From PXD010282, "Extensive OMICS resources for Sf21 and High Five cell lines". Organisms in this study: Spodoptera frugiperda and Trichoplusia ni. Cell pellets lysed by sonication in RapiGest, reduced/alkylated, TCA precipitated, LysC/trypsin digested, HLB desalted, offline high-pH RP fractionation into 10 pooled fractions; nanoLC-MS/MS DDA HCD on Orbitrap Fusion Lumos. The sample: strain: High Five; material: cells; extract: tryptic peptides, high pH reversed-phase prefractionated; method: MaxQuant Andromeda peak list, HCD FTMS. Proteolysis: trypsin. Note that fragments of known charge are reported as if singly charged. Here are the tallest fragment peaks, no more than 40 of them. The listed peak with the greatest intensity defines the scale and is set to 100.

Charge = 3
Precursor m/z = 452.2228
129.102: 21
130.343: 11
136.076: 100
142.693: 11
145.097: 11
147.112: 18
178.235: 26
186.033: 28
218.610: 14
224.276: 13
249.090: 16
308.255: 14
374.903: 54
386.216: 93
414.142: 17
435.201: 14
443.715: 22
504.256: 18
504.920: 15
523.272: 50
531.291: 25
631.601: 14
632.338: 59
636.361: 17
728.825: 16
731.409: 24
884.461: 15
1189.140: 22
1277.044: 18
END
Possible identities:
1. TM[Oxidation]VDQQLHPNR (99%)
Mods: oxidation on M2
Calculated monoisotopic mass: 1353.6459 Da
Error: +0.5 ppm
Matched intensity: 25%
Bond coverage: 5 of 10
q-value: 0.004
Order taken from the database: T1-M2, D4-Q6, P9-R11
Fragment annotation: y(3) 386.22, y(4) 523.27, y(8)^2+ 504.26, y(5) 636.36, b(2) 249.09